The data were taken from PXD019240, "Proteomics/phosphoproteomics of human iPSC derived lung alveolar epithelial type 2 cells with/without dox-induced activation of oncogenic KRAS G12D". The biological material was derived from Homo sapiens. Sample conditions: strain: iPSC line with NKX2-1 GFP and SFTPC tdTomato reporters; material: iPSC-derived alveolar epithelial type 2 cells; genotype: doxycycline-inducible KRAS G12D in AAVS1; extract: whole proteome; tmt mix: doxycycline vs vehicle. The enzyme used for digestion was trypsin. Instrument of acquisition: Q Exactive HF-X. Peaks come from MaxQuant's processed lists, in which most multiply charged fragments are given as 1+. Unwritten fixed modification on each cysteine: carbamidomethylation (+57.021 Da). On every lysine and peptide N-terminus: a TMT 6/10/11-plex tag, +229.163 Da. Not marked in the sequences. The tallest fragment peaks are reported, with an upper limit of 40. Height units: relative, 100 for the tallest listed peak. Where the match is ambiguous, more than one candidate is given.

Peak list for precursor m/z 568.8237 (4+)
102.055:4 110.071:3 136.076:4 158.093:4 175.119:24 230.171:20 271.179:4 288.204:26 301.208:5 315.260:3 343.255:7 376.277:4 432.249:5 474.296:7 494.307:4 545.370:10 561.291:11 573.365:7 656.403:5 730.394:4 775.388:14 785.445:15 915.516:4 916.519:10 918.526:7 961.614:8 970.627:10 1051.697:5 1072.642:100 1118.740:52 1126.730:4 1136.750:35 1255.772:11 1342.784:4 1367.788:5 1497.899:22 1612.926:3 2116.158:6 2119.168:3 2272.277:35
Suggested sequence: AMEVDIEERPKELVR (95%)
Modifications: only the fixed ones
Calculated monoisotopic mass: 2271.2662 Da
Mass error: -0.2 ppm
Backbone bonds with an ion: 9 of 14
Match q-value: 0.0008
Organism: Homo sapiens
Precursor neutral mass: 2271.266 Da
Peak identities: {"imm. E": 102.055, "y1-17": 158.093, "y1": 175.119, "intact tag": 230.171, "b1": 301.208, "b2": 432.249, "b3": 561.291, "b5": 775.388, "y6": 970.627, "y7": 1126.730, "y8": 1255.772, "y9-17": 1367.788, "y10": 1497.899, "y11": 1612.926, "prec": 2272.277}